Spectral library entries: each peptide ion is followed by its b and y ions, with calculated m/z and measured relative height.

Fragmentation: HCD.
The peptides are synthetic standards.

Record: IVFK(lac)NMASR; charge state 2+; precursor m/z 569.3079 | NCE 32
	175.12 (rel. 273) = y1
	213.16 (rel. 315) = b2
	262.15 (rel. 125) = y2
	333.19 (rel. 63) = y3
	360.23 (rel. 10) = b3
	389.70 (rel. 37) = y6²⁺
	403.22 (rel. 13) = b6²⁺
	463.23 (rel. 226) = y7²⁺
	464.23 (rel. 124) = y4
	512.77 (rel. 13) = y8²⁺
	578.27 (rel. 432) = y5
	674.39 (rel. 7) = b5
	778.39 (rel. 334) = y6
	876.46 (rel. 12) = b7
	925.46 (rel. 1000) = y7
	1024.52 (rel. 135) = y8

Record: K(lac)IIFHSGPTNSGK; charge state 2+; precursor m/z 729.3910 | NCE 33
	147.11 (rel. 272) = y1
	204.13 (rel. 293) = y2
	291.17 (rel. 367) = y3
	314.21 (rel. 1000) = b2
	405.21 (rel. 254) = y4
	427.29 (rel. 505) = b3
	442.71 (rel. 296) = y9²⁺
	516.25 (rel. 213) = y10²⁺
	572.79 (rel. 304) = y11²⁺
	574.36 (rel. 60) = b4
	603.31 (rel. 315) = y6
	629.33 (rel. 115) = y12²⁺
	660.33 (rel. 549) = y7
	711.42 (rel. 170) = b5
	747.36 (rel. 988) = y8
	798.45 (rel. 118) = b6
	855.47 (rel. 102) = b7
	884.42 (rel. 943) = y9
	1031.49 (rel. 901) = y10
	1053.57 (rel. 62) = b9
	1144.57 (rel. 877) = y11
	1167.62 (rel. 139) = b10
	1257.66 (rel. 170) = y12

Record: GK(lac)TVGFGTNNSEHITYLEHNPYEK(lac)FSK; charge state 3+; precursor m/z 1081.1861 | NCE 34
	147.11 (rel. 112) = y1
	234.14 (rel. 233) = y2
	258.14 (rel. 733) = b2
	359.19 (rel. 562) = b3
	381.21 (rel. 189) = y3
	581.33 (rel. 355) = y4
	710.37 (rel. 127) = y5
	970.49 (rel. 1000) = y7
	1084.53 (rel. 273) = y8
	1221.59 (rel. 133) = y9
	1290.60 (rel. 150) = y21²⁺
	1392.65 (rel. 222) = y23²⁺
	1442.18 (rel. 124) = y24²⁺
	1463.72 (rel. 123) = y11
	1727.83 (rel. 186) = y13

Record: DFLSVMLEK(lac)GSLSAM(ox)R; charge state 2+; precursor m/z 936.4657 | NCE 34
	175.12 (rel. 807) = y1
	263.10 (rel. 1000) = b2
	322.15 (rel. 97) = y2
	376.19 (rel. 351) = b3
	393.19 (rel. 149) = y3
	463.22 (rel. 150) = b4
	480.22 (rel. 431) = y4
	562.29 (rel. 119) = b5
	680.34 (rel. 247) = y6
	693.33 (rel. 133) = b6
	737.36 (rel. 676) = y7
	937.48 (rel. 266) = y8
	1066.52 (rel. 364) = y9
	1179.60 (rel. 516) = y10
	1310.64 (rel. 559) = y11
	1496.74 (rel. 209) = y13

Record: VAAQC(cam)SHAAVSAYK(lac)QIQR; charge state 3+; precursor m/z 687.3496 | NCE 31
	171.11 (rel. 1000) = b2
	175.12 (rel. 468) = y1
	242.15 (rel. 212) = b3
	303.18 (rel. 305) = y2
	370.21 (rel. 84) = b4
	372.72 (rel. 77) = y5²⁺
	413.19 (rel. 27) = b8²⁺
	416.26 (rel. 145) = y3
	454.25 (rel. 82) = y6²⁺
	544.32 (rel. 386) = y4
	658.81 (rel. 8) = b13²⁺
	722.39 (rel. 86) = y12²⁺
	744.44 (rel. 319) = y5
	825.37 (rel. 31) = b8
	907.50 (rel. 260) = y6
	943.46 (rel. 54) = b17²⁺
	978.54 (rel. 389) = y7
	1065.57 (rel. 370) = y8
	1164.64 (rel. 150) = y9
	1235.67 (rel. 255) = y10
	1306.71 (rel. 103) = y11
	1644.78 (rel. 19) = b15

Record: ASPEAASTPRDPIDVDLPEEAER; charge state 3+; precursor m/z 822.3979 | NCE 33
	159.08 (rel. 83) = b2
	175.12 (rel. 207) = y1
	256.13 (rel. 17) = b3
	304.16 (rel. 17) = y2
	365.67 (rel. 240) = y6²⁺
	375.20 (rel. 140) = y3
	385.17 (rel. 72) = b4
	422.21 (rel. 42) = y7²⁺
	456.21 (rel. 117) = b5
	504.24 (rel. 155) = y4
	527.25 (rel. 57) = b6
	633.28 (rel. 98) = y5
	730.34 (rel. 1000) = y6
	827.41 (rel. 22) = y14²⁺
	843.42 (rel. 647) = y7
	875.93 (rel. 343) = y15²⁺
	926.46 (rel. 164) = y16²⁺
	958.45 (rel. 234) = y8
	969.97 (rel. 545) = y17²⁺
	1005.49 (rel. 589) = y18²⁺
	1041.01 (rel. 917) = y19²⁺
	1057.52 (rel. 351) = y9
	1083.51 (rel. 33) = b11
	1105.53 (rel. 406) = y20²⁺
	1146.04 (rel. 25) = b22²⁺
	1154.06 (rel. 208) = y21²⁺
	1172.54 (rel. 214) = y10
	1382.68 (rel. 225) = y12
	1497.71 (rel. 30) = y13

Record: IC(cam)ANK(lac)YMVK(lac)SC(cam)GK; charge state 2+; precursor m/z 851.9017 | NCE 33
	147.11 (rel. 129) = y1
	204.13 (rel. 274) = y2
	364.16 (rel. 76) = y3
	679.83 (rel. 1000) = y10²⁺

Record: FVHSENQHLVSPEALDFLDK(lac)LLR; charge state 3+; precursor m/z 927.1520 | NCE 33
	175.12 (rel. 192) = y1
	247.14 (rel. 61) = b2
	288.20 (rel. 112) = y2
	384.20 (rel. 377) = b3
	401.29 (rel. 81) = y3
	415.26 (rel. 13) = y6²⁺
	471.24 (rel. 54) = b4
	490.22 (rel. 1000) = b8²⁺
	546.76 (rel. 478) = b9²⁺
	596.30 (rel. 167) = b10²⁺
	600.28 (rel. 58) = b5
	601.40 (rel. 520) = y4
	639.81 (rel. 118) = b11²⁺
	688.34 (rel. 37) = b12²⁺
	714.32 (rel. 76) = b6
	716.43 (rel. 281) = y5
	751.42 (rel. 107) = y12²⁺
	752.86 (rel. 80) = b13²⁺
	788.38 (rel. 72) = b14²⁺
	794.93 (rel. 20) = y13²⁺
	829.51 (rel. 305) = y6
	842.38 (rel. 526) = b7
	902.44 (rel. 54) = b16²⁺
	969.54 (rel. 20) = y16²⁺
	975.97 (rel. 21) = b17²⁺
	976.58 (rel. 646) = y7
	979.44 (rel. 285) = b8
	1091.61 (rel. 805) = y8
	1092.52 (rel. 103) = b9
	1191.59 (rel. 220) = b10
	1198.63 (rel. 53) = y20²⁺
	1204.69 (rel. 418) = y9
	1267.16 (rel. 70) = y21²⁺
	1275.73 (rel. 350) = y10
	1278.62 (rel. 122) = b11
	1404.77 (rel. 152) = y11
	1501.83 (rel. 782) = y12
	1588.86 (rel. 655) = y13
	1687.93 (rel. 289) = y14
	1801.01 (rel. 73) = y15

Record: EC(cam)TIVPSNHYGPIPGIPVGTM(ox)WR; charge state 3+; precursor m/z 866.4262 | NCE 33
	175.12 (rel. 253) = y1
	361.20 (rel. 35) = y2
	431.72 (rel. 244) = y7²⁺
	488.26 (rel. 10) = y8²⁺
	508.23 (rel. 17) = y3
	565.29 (rel. 57) = y10²⁺
	609.28 (rel. 26) = y4
	629.78 (rel. 18) = b11²⁺
	666.30 (rel. 246) = y5
	765.37 (rel. 99) = y6
	780.41 (rel. 22) = y14²⁺
	848.94 (rel. 67) = y15²⁺
	862.42 (rel. 1000) = y7
	868.43 (rel. 15) = b16²⁺
	905.96 (rel. 25) = y16²⁺
	949.47 (rel. 57) = y17²⁺
	975.51 (rel. 28) = y8
	995.00 (rel. 403) = b19²⁺
	998.00 (rel. 432) = y18²⁺
	1032.53 (rel. 61) = y9
	1047.53 (rel. 137) = y19²⁺
	1104.08 (rel. 16) = y20²⁺
	1129.58 (rel. 609) = y10
	1154.60 (rel. 39) = y21²⁺
	1242.67 (rel. 15) = y11
	1339.72 (rel. 113) = y12
	1396.74 (rel. 275) = y13
	1559.80 (rel. 99) = y14

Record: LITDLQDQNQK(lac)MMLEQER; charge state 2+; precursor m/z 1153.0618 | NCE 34
	175.12 (rel. 687) = y1
	227.18 (rel. 723) = b2
	304.16 (rel. 293) = y2
	328.22 (rel. 177) = b3
	432.22 (rel. 908) = y3
	443.25 (rel. 609) = b4
	556.33 (rel. 116) = b5
	561.26 (rel. 927) = y4
	674.35 (rel. 833) = y5
	684.39 (rel. 75) = b6
	799.42 (rel. 100) = b7
	805.39 (rel. 995) = y6
	936.43 (rel. 1000) = y7
	1136.54 (rel. 948) = y8
	1264.60 (rel. 439) = y9
	1378.65 (rel. 736) = y10
	1506.70 (rel. 474) = y11
	1621.73 (rel. 703) = y12
	1631.78 (rel. 111) = b13
	1749.79 (rel. 286) = y13
	1862.87 (rel. 83) = y14

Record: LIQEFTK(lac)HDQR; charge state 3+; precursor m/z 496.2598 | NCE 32
	175.12 (rel. 242) = y1
	227.18 (rel. 240) = b2
	278.14 (rel. 66) = y4²⁺
	303.18 (rel. 1000) = y2
	355.23 (rel. 10) = b3
	378.19 (rel. 59) = y5²⁺
	418.20 (rel. 159) = y3
	428.72 (rel. 159) = y6²⁺
	484.28 (rel. 21) = b4
	502.25 (rel. 217) = y7²⁺
	555.26 (rel. 352) = y4
	566.77 (rel. 163) = y8²⁺
	630.80 (rel. 246) = y9²⁺
	687.34 (rel. 193) = y10²⁺
	732.39 (rel. 17) = b6
	755.38 (rel. 131) = y5
	856.43 (rel. 171) = y6
	1003.50 (rel. 202) = y7
	1132.54 (rel. 75) = y8
	1260.60 (rel. 1) = y9